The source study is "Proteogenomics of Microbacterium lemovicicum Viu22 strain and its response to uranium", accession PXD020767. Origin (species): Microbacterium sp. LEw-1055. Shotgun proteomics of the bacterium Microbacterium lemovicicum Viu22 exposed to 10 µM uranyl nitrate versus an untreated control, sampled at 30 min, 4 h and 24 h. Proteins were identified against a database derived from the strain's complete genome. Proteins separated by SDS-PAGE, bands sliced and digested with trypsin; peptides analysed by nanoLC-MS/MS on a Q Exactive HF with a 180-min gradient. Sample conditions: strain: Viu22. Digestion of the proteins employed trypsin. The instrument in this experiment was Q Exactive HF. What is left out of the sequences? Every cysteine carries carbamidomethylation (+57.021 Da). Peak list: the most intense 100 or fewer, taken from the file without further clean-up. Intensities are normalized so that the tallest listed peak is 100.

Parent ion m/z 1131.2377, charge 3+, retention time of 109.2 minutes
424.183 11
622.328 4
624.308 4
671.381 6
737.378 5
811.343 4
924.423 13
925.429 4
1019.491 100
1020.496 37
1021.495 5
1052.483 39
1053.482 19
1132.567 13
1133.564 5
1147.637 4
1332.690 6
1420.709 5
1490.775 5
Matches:
#1 MANLDHEIQPGPGDTVILASSLIPGNENAVYR (60%)
Precursor neutral mass: 3390.691 Da
Interpreted peaks:
mz,ion
622.328,y5
1019.491,y9
1332.690,y12
1490.775,y14
811.343,b7
924.423,b8
1052.483,b9
737.378,y14-NH3²⁺
424.183,internal PGPGD
925.429,b8 M+1
1020.496,y9 M+1
1021.495,y9 M+2
1053.482,b9 M+1